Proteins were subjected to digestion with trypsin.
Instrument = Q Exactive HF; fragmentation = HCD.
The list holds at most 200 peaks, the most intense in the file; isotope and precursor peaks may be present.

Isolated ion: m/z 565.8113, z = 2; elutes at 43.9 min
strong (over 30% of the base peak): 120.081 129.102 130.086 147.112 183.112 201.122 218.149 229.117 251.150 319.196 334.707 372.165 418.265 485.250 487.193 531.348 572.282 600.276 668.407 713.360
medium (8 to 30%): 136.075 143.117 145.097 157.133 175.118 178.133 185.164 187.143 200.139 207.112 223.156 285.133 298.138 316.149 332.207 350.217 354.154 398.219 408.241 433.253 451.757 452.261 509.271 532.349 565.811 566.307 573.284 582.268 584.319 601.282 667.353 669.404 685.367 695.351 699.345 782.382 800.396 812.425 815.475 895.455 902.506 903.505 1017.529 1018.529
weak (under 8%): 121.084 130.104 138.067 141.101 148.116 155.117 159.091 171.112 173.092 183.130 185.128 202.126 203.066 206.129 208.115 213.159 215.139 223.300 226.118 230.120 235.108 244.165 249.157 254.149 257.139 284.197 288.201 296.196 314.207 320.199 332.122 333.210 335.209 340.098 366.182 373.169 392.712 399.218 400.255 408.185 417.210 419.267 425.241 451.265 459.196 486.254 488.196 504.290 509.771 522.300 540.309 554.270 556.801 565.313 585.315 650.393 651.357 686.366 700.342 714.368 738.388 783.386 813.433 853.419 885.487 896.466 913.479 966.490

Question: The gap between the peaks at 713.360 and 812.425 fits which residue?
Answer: A gap of 99.065 fits valine (V), residue mass 99.068.

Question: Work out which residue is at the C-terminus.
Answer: That is lysine (K).

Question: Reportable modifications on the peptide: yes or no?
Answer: None to report.

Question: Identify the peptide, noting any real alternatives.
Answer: LDSFHLVTAK
Estimated probability: 99%

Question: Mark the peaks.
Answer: y1-H2O 129.102, y1 147.112, b2 229.117, y1-NH3 130.086, b5 600.276, y6 668.407, a2 201.122, y3 319.196, y2 218.149, y5 531.348, internal-SFH 372.165, y6²⁺ 334.707, imm F 120.081, y4 418.265, internal-HL 251.150, a5 572.282, internal-DSFH 487.193, b6 713.360, internal-SFHL 485.250, internal-SF-CO 207.112, y9 1017.529, a6 685.367, b3 316.149, y8 902.506, b3-H2O 298.138, internal-HLV 350.217, y9²⁺ 509.271, internal-FHL 398.219, b5 M+1 601.282, internal-HL-CO 223.156, y7²⁺ 408.241, b7 812.425, internal-FH 285.133, y8²⁺ 451.757, y7 815.475, y8 M+1 903.505, y9 M+1 1018.529, y2-H2O 200.139, internal-SFH-H2O 354.154, precursor²⁺ 565.811, y8²⁺ M+1 452.261, b5-H2O 582.268, internal-TA-CO 145.097, a5 M+1 573.284, internal-LV-CO 185.164, b6-H2O 695.351, y5 M+1 532.349, internal-SFH M+1 373.169, internal-DS 203.066, y3 M+1 320.199, internal-LV 213.159, b6 M+1 714.368, y9²⁺ M+1 509.771, internal-TA 173.092, b2 M+1 230.120, y6²⁺ M+1 335.209, y4-H2O 400.255, internal-DSFH M+1 488.196, internal-FH-CO 257.139, b7 M+1 813.433, b8 913.479, internal-SFHL M+1 486.254, internal-SF 235.108, y4 M+1 419.267, a6 M+1 686.366, internal-HLVT 451.265, precursor-H2O²⁺ 556.801, y1-H2O M+1 130.104, y6-H2O 650.393, internal-FHL M+1 399.218, internal-SF-CO M+1 208.115, a2 M+1 202.126, y1 M+1 148.116, y8-NH3 885.487, internal-LVT 314.207, internal-LVT-H2O 296.196, imm F M+1 121.084

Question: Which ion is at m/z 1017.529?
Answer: That peak, m/z 1017.529, is y9: the last 9 residues (DSFHLVTAK), charge 1+.

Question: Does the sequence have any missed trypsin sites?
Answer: No missed cleavages.

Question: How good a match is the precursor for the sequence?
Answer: Calculated m/z 565.8139 implies an error of -4.5 ppm.